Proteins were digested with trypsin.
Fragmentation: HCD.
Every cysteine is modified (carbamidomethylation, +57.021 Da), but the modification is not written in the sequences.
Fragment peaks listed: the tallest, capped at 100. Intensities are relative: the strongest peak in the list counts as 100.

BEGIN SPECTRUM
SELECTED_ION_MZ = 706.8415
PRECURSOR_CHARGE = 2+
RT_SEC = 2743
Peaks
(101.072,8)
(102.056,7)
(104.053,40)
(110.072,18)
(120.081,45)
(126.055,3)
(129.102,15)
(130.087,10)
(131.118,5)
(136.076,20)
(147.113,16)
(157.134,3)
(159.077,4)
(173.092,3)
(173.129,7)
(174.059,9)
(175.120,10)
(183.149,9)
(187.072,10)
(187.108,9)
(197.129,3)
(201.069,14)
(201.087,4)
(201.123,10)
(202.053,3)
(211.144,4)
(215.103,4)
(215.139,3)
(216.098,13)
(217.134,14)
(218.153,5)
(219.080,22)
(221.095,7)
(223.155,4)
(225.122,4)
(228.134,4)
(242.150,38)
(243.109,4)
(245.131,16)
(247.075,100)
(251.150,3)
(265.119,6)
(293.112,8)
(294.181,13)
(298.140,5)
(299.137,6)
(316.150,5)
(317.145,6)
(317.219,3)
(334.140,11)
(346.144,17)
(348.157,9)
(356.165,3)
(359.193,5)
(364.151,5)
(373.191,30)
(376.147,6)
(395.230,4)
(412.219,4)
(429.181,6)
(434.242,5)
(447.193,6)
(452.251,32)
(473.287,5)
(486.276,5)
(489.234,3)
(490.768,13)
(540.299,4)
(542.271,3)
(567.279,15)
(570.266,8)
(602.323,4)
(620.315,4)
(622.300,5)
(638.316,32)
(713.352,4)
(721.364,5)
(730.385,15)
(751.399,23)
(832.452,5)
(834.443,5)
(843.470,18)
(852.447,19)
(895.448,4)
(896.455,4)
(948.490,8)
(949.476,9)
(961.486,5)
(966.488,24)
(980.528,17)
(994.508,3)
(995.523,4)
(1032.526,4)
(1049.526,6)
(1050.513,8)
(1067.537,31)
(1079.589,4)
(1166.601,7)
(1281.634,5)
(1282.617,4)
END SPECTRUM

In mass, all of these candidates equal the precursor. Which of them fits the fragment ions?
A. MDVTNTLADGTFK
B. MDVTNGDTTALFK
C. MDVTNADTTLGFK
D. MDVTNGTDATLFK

MDVTNTLADGTFK, candidate A.

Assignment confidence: 99%
Peaks accounted for: b2 = 247.075, immonium F = 120.081, immonium M = 104.053, y6 = 638.316, y4 = 452.251, y10 = 1067.537, y9 = 966.488, y7 = 751.399, a2 = 219.080, y8 = 852.447, b3 = 346.144, y1 = 147.113, y1-H2O = 129.102, y5 = 567.279, TN internal = 216.098, y2 = 294.181, AD internal = 187.072, VT internal = 201.123, y1-NH3 = 130.087, DV-CO internal = 187.108, y10-NH3 = 1050.513, VT-CO internal = 173.129, y11 = 1166.601, y10-H2O = 1049.526, TNT internal = 317.145, TNT-H2O internal = 299.137, b4-H2O = 429.181, b4 = 447.193, DVT-H2O internal = 298.140, y8-H2O = 834.443, DVT internal = 316.150, y4-H2O = 434.242, y12 = 1281.634, GT internal = 159.077, y3 = 395.230, DV internal = 215.103, TL internal = 215.139, TL-H2O internal = 197.129
Probable co-eluting peptide: YEAVNLVTGSMAR, 2+, precursor 705.86. Ions: y1 = 175.120, b2 = 293.112, b3 = 364.151, y6 = 622.300, y7 = 721.364, y9 = 948.490